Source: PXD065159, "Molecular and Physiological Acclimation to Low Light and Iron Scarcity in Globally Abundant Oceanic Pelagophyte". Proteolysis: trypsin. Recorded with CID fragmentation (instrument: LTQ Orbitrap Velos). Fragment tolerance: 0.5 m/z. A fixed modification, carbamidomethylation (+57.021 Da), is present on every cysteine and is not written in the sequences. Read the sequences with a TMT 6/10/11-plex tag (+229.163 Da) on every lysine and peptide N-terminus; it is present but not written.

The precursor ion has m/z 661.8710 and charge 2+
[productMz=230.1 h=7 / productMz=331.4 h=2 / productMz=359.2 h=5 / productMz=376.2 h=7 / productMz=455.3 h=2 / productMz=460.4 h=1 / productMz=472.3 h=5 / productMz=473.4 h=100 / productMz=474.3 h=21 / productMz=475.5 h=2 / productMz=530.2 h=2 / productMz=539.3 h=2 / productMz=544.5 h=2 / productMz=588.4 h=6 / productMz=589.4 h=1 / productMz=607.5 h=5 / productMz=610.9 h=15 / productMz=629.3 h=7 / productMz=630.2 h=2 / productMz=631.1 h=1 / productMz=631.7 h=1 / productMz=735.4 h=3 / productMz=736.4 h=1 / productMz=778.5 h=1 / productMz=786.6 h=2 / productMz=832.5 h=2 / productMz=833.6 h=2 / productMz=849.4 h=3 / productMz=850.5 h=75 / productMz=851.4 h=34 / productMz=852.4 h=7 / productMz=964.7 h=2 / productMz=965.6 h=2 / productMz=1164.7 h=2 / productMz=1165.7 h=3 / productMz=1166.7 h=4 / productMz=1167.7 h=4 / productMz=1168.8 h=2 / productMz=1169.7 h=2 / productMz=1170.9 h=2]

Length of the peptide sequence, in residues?
Residue count: 7.

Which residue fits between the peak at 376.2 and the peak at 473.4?
That is a gap of 97.2, so it matches proline (P) (residue mass 97.1).

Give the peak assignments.
- 473.4: y2
- 850.5: b5
- 851.4: b5+i
- 474.3: y2+i
- 376.2: y1

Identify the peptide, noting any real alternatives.
ETQFDPK, 98%

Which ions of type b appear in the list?
b5.

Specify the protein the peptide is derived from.
Uncharacterized protein (PECAL_5P28160, A0A8J2SVQ1), residues 199 to 205.